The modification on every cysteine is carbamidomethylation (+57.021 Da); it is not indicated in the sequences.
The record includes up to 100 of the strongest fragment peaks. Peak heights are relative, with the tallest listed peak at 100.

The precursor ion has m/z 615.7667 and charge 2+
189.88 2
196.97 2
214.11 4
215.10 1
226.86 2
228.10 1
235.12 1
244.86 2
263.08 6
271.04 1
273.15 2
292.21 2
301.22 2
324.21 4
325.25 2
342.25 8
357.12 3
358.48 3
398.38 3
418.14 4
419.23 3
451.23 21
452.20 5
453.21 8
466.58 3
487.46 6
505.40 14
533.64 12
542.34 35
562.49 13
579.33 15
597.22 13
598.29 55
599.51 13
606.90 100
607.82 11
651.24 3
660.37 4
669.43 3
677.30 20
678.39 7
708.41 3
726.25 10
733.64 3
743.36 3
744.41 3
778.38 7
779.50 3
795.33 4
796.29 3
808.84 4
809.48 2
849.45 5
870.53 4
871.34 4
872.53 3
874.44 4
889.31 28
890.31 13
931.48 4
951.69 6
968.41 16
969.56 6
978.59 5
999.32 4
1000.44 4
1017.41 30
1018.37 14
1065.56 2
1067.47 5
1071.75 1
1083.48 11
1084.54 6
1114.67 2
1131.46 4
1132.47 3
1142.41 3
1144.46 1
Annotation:
y2+	263.08
y3+	453.21
y6+	726.25
y7+	889.31
y8+	1017.41
y9+	1131.46
b2+	214.11
b3+	342.25
b4+	505.40
b5+	562.49
b6+	677.30
b7+	778.38
b8+	968.41
b9+	1083.48
b9++	542.34
y5-H2O+	651.24
y8-H2O+	999.32
b3-H2O+	324.21
b6-NH3+	660.37
b9-H2O+	1065.56
prec-H2O++	606.90
b6+ M+1	678.39
b7+ M+1	779.50
y7+ M+1	890.31
b8+ M+1	969.56
y8+ M+1	1018.37
b9+ M+1	1084.54
y9+ M+1	1132.47
Suggested sequence: VNKYGDTW[+3.9949]DE (probable)
PTMs: oxidation to kynurenine on W8; Molecular formula: C53H75N13O21; Monoisotopic mass: 1229.5200 Da; Mass error: -1.0 ppm; Bond coverage: 9 of 9; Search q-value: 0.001; Protein match: OCIA domain-containing protein 1 (OCIAD1, Q9NX40); Position in protein: 236-245; Species: Homo sapiens; Measured neutral mass: 1229.519 Da; Order not shown by the fragments: none

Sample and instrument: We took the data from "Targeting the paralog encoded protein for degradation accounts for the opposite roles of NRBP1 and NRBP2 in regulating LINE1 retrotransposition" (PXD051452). Sample organism: Homo sapiens. The study asks how the paralogous pseudokinases NRBP1 and NRBP2 regulate LINE1 retrotransposition. Endogenous NRBP1/2 was immunoprecipitated from MCF-7 cells with an antibody recognising both proteins and compared with a normal rabbit IgG control, in three replicates, to define the interactome. The peptides result from digestion with trypsin. Low-resolution MS/MS; allow 0.5 m/z on fragment masses.